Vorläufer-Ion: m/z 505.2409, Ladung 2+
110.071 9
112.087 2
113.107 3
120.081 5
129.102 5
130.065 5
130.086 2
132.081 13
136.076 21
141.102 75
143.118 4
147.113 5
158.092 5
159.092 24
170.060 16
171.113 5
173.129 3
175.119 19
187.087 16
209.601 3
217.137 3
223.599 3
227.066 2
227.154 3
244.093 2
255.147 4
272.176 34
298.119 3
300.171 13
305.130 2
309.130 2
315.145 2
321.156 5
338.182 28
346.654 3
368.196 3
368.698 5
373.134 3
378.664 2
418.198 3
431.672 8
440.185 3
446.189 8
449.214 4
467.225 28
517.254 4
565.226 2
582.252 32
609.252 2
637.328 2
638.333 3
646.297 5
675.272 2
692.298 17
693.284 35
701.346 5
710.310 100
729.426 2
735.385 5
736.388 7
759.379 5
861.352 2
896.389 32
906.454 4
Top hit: IWQDEYR - very strong, 99%
PTMs: none
Explained intensity: 61%
Bond coverage: 6 of 6
Source protein: Adenylosuccinate lyase (GQ588_05365, A0A857DIE7)
Protein's organism: Dehalobacter restrictus
Assignments: 112.087 (immonium R-NH3) | 136.076 (immonium Y) | 158.092 (y1-NH3) | 159.092 (immonium W) | 175.119 (y1) | 244.093 (internal QD) | 272.176 (a2) | 300.171 (b2) | 315.145 (internal WQ) | 321.156 (y2-NH3) | 338.182 (y2) | 346.654 (y5-H2O 2+) | 373.134 (internal QDE) | 440.185 (y6-NH3 2+) | 449.214 (y3-H2O) | 467.225 (y3) | 565.226 (y4-NH3) | 582.252 (y4) | 692.298 (y5-H2O) | 693.284 (y5-NH3) | 710.310 (y5) | 896.389 (y6)
Another precursor seems to contribute: HGNHYFIEMNPR, charge 3, m/z 505.57; its peaks: 309.130 (b3) | 446.189 (b4) | 517.254 (y4) | 609.252 (b5) | 646.297 (y5) | 759.379 (y6) | 906.454 (y7)

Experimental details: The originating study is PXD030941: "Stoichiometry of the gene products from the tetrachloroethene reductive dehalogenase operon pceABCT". The biological source of the sample is Dehalobacter restrictus. Enzyme used for proteolysis: trypsin. Instrument = Orbitrap Exploris 480; fragmentation = HCD.